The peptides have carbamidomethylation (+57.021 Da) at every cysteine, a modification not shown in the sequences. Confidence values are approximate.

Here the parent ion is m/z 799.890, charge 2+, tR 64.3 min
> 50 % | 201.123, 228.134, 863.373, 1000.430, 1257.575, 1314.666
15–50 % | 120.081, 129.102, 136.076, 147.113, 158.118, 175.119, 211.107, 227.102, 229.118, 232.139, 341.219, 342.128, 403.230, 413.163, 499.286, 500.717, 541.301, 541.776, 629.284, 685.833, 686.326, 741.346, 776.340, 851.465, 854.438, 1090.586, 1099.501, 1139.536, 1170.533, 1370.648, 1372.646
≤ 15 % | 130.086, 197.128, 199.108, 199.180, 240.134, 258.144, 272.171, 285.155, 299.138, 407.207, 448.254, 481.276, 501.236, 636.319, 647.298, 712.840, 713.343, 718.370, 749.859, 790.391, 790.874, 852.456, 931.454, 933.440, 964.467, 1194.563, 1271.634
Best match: VQISAVHSEEDIDR selected as M+1 0.90
Modified residues: none | Molecular formula: C66H108N20O26 | Calculated mass: 1596.7744 Da | Stretches of unproven order: E10-D11, I12-D13
Peak labels: 175.12 y(1); 201.12 int. IS; 211.11 b(2)-NH3; 228.13 b(2); 229.12 int. DI; 240.13 int. SAV-H2O; 258.14 int. SAV; 341.22 b(3); 403.23 y(3); 481.28 b(5)-H2O; 499.29 b(5); 500.72 y(8)++; 501.24 y(4)-NH3; 629.28 y(11)++; 647.30 y(5); 685.83 y(12)++; 741.35 y(13)-NH3++; 749.86 y(13)++; 776.34 y(6); 790.39 parent-H2O++; 790.87 parent-NH3++; 863.37 y(7); 1000.43 y(8); 1099.50 y(9); 1170.53 y(10); 1257.58 y(11); 1370.65 y(12)

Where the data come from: This sample is of Homo sapiens origin. Conditions of this sample: run type: fraction series; strain: HEK293; material: cells; dose: 250 µg peptide; fraction: 02. Enzyme used for proteolysis: trypsin. Fragmentation was carried out by HCD.